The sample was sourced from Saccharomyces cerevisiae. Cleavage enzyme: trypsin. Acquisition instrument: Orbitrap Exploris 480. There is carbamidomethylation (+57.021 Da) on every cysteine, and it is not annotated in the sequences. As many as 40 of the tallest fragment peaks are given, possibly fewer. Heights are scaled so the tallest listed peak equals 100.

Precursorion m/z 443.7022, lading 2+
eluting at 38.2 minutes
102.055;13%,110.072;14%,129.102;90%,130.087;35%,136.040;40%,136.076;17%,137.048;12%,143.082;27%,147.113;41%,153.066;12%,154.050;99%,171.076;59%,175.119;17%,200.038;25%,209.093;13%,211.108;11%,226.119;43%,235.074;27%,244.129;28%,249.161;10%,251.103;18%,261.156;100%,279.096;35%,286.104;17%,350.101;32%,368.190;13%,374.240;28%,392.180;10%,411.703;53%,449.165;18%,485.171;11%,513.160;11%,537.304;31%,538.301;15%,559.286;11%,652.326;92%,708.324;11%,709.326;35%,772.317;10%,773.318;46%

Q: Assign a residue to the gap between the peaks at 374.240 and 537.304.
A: The gap comes to 163.064. The residue that fits is tyrosine (Y), residue mass 163.063.

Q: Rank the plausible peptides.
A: SM[Oxidation]DYINK
Confidence: 0.99

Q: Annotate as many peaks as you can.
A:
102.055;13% [n/a],110.072;14% [n/a],129.102;90% [y1-H2O],130.087;35% [y1-NH3],136.040;40% [n/a],136.076;17% [imm Y],137.048;12% [n/a],143.082;27% [n/a],147.113;41% [y1],153.066;12% [n/a],154.050;99% [n/a],171.076;59% [b2-CH4SO],175.119;17% [n/a],200.038;25% [n/a],209.093;13% [n/a],211.108;11% [n/a],226.119;43% [n/a],235.074;27% [b2],244.129;28% [y2-NH3],249.161;10% [n/a],251.103;18% [n/a],261.156;100% [y2],279.096;35% [n/a],286.104;17% [b3-CH4SO],350.101;32% [b3],368.190;13% [n/a],374.240;28% [y3],392.180;10% [int DYI],411.703;53% [parent-CH4SO++],449.165;18% [b4-CH4SO],485.171;11% [a4],513.160;11% [b4],537.304;31% [y4],538.301;15% [n/a],559.286;11% [n/a],652.326;92% [y5],708.324;11% [n/a],709.326;35% [n/a],772.317;10% [n/a],773.318;46% [n/a]